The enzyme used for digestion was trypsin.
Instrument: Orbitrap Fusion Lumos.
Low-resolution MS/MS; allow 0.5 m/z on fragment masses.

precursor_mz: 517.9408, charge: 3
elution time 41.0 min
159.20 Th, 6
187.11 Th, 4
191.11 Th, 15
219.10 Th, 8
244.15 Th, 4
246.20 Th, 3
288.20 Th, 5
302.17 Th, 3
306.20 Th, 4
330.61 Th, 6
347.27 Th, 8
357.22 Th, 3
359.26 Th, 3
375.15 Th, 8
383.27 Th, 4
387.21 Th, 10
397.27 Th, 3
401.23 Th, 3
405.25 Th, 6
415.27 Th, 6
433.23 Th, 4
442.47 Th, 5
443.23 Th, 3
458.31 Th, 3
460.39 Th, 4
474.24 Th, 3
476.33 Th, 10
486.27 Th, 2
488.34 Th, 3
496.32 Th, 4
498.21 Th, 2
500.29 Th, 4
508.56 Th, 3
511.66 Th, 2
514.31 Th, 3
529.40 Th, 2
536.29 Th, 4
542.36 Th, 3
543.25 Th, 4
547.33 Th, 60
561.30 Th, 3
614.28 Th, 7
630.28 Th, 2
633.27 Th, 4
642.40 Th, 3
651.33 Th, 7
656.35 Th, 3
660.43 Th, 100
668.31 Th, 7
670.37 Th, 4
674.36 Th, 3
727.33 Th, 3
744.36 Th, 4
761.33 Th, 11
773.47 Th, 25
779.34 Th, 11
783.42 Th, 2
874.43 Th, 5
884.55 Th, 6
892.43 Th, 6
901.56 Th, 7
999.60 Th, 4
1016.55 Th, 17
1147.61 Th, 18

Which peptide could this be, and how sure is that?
{"AFSVMDQIIAETVK": "99%"}

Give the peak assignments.
mz,ion
246.20,y2 +VK
347.27,y3 +T
476.33,y4 +E
547.33,y5 +A
660.43,y6 +I
773.47,y7 +I
901.56,y8 +Q
1016.55,y9 +D
1147.61,y10 +M
219.10,b2 +AF
306.20,b3 +S
405.25,b4 +V
536.29,b5 +M
651.33,b6 +D
779.34,b7 +Q
892.43,b8 +I
458.31,y4-H2O
529.40,y5-H2O
642.40,y6-H2O
884.55,y8-NH3
999.60,y9-NH3
288.20,b3-H2O
633.27,b6-H2O
761.33,b7-H2O
874.43,b8-H2O
191.11,a2
387.21,b4-H2O or y7²⁺